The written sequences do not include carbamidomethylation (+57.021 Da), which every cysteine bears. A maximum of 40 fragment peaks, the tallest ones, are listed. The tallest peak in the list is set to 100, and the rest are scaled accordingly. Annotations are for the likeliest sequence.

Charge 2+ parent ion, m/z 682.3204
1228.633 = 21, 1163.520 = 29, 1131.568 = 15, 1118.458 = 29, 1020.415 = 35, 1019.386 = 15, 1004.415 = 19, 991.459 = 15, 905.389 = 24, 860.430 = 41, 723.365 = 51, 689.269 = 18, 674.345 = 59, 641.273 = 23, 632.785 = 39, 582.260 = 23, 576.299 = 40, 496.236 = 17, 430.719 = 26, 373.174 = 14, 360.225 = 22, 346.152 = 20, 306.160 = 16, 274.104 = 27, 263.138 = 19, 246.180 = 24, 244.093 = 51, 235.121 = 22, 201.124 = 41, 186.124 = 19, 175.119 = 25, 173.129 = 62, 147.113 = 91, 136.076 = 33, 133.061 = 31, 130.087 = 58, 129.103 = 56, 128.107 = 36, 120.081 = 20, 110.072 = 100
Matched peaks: 147.113 (y1) | 246.180 (y2) | 360.225 (y3) | 576.299 (y5) | 723.365 (y6) | 860.430 (y7) | 430.719 (y7++) | 991.459 (y8) | 496.236 (y8++) | 1163.520 (y10) | 582.260 (y10++) | 632.785 (y11++) | 201.124 (b2) | 373.174 (b4) | 641.273 (b6) | 1004.415 (b9) | 1118.458 (b10) | 129.103 (y1-H2O) | 130.087 (y1-NH3) | 173.129 (a2) | 274.104 (TGD internal) | 110.072 (immonium H) | 120.081 (immonium F)
Leading candidate: VTGDMHFTDNVK
Confidence: 0.99
PTMs: none | Chemical formula: C58H90N16O20S | Calculated mass: 1362.6238 Da | Bond coverage: 9 of 11 | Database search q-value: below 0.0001 | Measured neutral mass: 1362.626 Da | Residues the ladder does not order: G3-D4, T8-D9

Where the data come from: The proteins underwent trypsin digestion. Fragmentation method: HCD.